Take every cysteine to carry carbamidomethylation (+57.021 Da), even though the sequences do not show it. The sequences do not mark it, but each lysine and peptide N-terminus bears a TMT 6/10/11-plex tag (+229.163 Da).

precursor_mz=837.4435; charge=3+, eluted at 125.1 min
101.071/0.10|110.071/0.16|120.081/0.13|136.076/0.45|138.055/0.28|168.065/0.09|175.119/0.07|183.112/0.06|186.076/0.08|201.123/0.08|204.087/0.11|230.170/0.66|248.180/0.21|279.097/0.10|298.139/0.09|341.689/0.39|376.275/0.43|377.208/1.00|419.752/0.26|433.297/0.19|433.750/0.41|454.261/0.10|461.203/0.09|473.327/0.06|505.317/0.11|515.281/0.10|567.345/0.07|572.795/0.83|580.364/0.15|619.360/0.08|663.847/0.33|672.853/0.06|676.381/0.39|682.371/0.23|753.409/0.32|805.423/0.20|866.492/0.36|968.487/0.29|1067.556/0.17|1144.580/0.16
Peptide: SHLDAIYDVTVVYEGNEK (prob. 99%)
Modified residues: only the fixed ones | Monoisotopic mass: 2509.3106 Da | Bonds covered: 15 of 17 | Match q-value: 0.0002 | Precursor neutral mass: 2509.309 Da | Order not shown by the fragments: S1-H2, V9-T10
Labelled peaks: 110.07 (H immonium), 136.08 (Y immonium), 183.11 (internal VT-H2O), 201.12 (internal VT), 230.17 (intact tag), 279.10 (internal YD), 341.69 (b4²⁺), 376.28 (y1), 377.21 (b5²⁺), 433.75 (b6²⁺), 454.26 (b2), 505.32 (y2), 515.28 (b7²⁺), 567.35 (b3), 572.80 (b8²⁺), 619.36 (y3), 663.85 (b10-H2O²⁺), 672.85 (b10²⁺), 676.38 (y4), 682.37 (b4), 753.41 (b5), 805.42 (y5), 866.49 (b6), 968.49 (y6), 1067.56 (y7), 1144.58 (b8)

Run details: The sample was obtained from Mus musculus. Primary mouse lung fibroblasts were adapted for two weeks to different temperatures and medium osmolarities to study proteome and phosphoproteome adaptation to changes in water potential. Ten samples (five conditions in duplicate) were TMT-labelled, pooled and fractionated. Recorded for this sample: material: primary lung fibroblasts; tmt channels: control, hypoosmotic, hyperosmotic, low temperature, high temperature (duplicates) mixed in one run. Enzymatic digestion was performed using trypsin. Instrument: Q Exactive; fragmentation: HCD.